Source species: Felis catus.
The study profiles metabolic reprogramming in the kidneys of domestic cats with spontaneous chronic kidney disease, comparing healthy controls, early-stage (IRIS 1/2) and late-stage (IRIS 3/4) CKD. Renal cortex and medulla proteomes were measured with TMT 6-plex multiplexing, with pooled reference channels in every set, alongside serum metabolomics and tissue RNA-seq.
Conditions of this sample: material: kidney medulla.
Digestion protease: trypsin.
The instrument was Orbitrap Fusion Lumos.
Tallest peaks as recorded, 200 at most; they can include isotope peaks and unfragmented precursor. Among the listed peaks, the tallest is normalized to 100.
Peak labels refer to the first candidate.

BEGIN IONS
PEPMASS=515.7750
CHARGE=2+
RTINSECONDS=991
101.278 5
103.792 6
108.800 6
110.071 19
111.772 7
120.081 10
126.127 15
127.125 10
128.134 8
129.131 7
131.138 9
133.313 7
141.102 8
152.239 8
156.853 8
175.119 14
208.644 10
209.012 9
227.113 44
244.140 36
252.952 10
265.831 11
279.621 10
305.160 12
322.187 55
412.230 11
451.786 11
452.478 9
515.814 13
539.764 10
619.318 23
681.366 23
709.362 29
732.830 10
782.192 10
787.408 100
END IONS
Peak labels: 120.081 is immonium F; 126.127 is reporter; 127.125 is reporter; 128.134 is reporter; 129.131 is reporter; 131.138 is reporter; 175.119 is y(1); 227.113 is b(2)-NH3; 244.140 is b(2); 305.160 is y(2)-NH3; 322.187 is y(2); 412.230 is b(4); 619.318 is y(5); 681.366 is a(7); 709.362 is b(7); 787.408 is y(7)
Top hit: SRPAPAEFR
Confidence: high, 98%
Mods: none; Chemical formula: C45H71N15O13; Calculated monoisotopic mass: 1029.5356 Da; Cleavages seen: 4 of 8; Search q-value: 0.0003; Order not shown by the fragments: S1-R2, P3-A4, P5-E7